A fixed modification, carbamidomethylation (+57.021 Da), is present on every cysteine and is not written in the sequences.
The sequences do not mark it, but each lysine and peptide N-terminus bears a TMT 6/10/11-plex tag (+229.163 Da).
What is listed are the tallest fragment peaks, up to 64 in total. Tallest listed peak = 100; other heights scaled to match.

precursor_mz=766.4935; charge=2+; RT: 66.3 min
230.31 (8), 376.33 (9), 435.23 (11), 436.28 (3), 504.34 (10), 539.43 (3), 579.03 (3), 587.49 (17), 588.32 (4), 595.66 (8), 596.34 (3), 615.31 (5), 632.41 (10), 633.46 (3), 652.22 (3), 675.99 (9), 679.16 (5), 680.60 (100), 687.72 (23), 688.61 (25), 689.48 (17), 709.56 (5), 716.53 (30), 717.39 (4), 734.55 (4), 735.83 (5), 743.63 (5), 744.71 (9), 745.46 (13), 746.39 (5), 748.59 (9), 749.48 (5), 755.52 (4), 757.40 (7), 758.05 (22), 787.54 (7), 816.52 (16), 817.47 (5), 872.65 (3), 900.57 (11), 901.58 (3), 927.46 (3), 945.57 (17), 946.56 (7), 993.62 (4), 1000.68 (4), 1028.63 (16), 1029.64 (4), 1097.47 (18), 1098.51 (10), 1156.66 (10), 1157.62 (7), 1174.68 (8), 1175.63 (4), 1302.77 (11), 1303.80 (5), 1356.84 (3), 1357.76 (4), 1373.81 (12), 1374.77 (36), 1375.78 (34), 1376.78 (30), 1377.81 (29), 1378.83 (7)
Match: KEALQQK
Probability: 99%
Formula: C60[13C]12H125N14[15N]3O18
Precursor mass error: +1.5 ppm
Matched intensity: 34%
Source protein: U6 snRNA-associated Sm-like protein LSm2 (LSM2, Q9Y333)
Species: Homo sapiens
Precursor neutral mass: 1530.972 Da
Marked peaks: 376.33 = y1; 504.34 = y2; 632.41 = y3; 745.46 = y4; 816.52 = y5; 945.57 = y6; 587.49 = b1; 716.53 = b2; 787.54 = b3; 900.57 = b4; 1028.63 = b5; 1156.66 = b6; 615.31 = y3-NH3; 927.46 = y6-H2O; 688.61 = a2; 872.65 = a4; 1000.68 = a5; 588.32 = b1 isotope; 633.46 = y3 isotope; 717.39 = b2 isotope; 746.39 = y4 isotope; 817.47 = y5 isotope; 901.58 = b4 isotope; 946.56 = y6 isotope; 1029.64 = b5 isotope; 1157.62 = b6 isotope

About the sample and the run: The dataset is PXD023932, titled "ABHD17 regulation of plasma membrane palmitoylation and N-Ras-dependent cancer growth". The sample material stems from Homo sapiens. Protease for the digest: trypsin. Fragmentation was carried out by CID. The fragment scans are low resolution (about ±0.5 m/z).